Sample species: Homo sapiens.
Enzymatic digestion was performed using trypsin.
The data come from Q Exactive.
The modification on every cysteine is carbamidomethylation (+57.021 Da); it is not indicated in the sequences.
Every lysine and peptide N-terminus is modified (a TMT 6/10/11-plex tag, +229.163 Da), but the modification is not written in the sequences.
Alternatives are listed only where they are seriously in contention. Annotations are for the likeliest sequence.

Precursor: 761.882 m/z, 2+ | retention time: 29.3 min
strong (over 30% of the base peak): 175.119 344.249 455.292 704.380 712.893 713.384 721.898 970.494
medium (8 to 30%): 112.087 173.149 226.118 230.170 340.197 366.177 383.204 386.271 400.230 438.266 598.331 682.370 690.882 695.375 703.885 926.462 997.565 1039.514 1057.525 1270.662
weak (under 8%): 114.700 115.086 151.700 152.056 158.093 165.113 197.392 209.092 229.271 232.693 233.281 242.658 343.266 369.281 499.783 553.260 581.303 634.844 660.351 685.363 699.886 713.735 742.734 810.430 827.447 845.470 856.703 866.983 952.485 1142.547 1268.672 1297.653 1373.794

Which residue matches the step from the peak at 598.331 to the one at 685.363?
They sit 87.032 apart, and that matches serine (S) (residue mass 87.032).

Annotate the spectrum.
175.119 -> y1, 400.230 -> y3, 598.331 -> y5, 685.363 -> y6, 970.494 -> y9, 386.271 -> b1, 158.093 -> y1-NH3, 383.204 -> y3-NH3, 581.303 -> y5-NH3, 952.485 -> y9-H2O, 1039.514 -> y10-H3PO4, 455.292 -> b2-H3PO4, 712.893 -> prec-H3PO4++, 112.087 -> immonium R-NH3, 230.170 -> tag ion

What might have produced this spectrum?
RS[Phospho]PTSSPTPQR (very strong, 99%)

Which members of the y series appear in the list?
y1, y3, y5, y6 and y9.

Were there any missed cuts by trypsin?
The enzyme failed to cut after R1, giving a count of 1.

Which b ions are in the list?
b1.

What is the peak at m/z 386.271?
The ion b1 accounts for m/z 386.271: the first residue (R), charge 1+.